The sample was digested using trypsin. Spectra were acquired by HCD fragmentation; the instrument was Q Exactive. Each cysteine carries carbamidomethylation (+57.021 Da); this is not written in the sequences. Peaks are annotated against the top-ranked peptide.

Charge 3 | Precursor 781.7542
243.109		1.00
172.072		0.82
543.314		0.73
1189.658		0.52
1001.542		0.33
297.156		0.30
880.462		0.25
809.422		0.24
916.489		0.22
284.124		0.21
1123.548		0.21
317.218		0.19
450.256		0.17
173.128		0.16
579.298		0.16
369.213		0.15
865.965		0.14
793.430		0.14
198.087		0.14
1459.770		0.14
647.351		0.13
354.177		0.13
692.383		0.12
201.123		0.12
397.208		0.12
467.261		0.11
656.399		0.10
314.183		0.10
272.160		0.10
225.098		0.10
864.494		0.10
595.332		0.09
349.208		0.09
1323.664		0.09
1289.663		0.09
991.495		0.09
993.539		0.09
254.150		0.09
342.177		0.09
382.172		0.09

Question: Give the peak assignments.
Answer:
172.07,b2
225.10,b3-H2O
243.11,b3
272.16,y5(2+)
284.12,PEG internal
314.18,a4
317.22,y3
342.18,b4
382.17,b5-NH3
397.21,LPEG internal
543.31,y5
595.33,y11(2+)
647.35,PVEHAL internal
656.40,y6
809.42,y15(2+)
864.49,y8
865.97,y16(2+)
916.49,y17(2+)
993.54,y9
1001.54,y19(2+)
1189.66,y11

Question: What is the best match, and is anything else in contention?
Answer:
  GNAVGLTLGFSHPVEHALPEGIK 99%
Likely co-fragmented peptide: VSISTTM[Oxidation]GAGVSLDQSTLETTTK (3+), giving y3 349.21, y4 450.26, y5 579.30, y6 692.38, y7 793.43, y8 880.46, y10 1123.55, y12 1323.66